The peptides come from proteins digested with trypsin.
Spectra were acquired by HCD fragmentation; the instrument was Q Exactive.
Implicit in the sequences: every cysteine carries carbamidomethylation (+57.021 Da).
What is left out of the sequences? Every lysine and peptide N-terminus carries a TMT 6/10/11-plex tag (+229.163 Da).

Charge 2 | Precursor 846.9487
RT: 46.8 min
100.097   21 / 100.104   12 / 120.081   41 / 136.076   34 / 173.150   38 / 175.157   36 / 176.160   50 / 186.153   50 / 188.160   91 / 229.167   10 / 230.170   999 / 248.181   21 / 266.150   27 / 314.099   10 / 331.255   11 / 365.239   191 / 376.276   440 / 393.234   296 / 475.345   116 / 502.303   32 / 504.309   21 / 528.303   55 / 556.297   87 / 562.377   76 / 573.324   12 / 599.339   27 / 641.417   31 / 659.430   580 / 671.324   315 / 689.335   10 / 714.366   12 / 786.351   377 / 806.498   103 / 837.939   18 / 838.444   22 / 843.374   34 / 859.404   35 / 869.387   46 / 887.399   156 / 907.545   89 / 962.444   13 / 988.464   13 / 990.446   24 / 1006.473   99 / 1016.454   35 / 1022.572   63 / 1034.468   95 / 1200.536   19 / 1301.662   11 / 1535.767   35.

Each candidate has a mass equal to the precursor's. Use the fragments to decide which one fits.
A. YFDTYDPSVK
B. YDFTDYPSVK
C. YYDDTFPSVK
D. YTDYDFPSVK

Option C: YYDDTFPSVK.

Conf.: near certain, 99%
Matched peaks:
immonium F	120.081
immonium Y	136.076
whole tag	230.170
a1	365.239
y1	376.276
b1	393.234
y2	475.345
a2	528.303
b2	556.297
y3	562.377
y4-H2O	641.417
y4	659.430
b3	671.324
b4	786.351
y5	806.498
parent-H2O^2+	837.939
parent-H2O^2+ isotope	838.444
a5	859.404
b5-H2O	869.387
b5	887.399
y6	907.545
a6	1006.473
b6-H2O	1016.454
y7	1022.572
b6	1034.468
b8-H2O	1200.536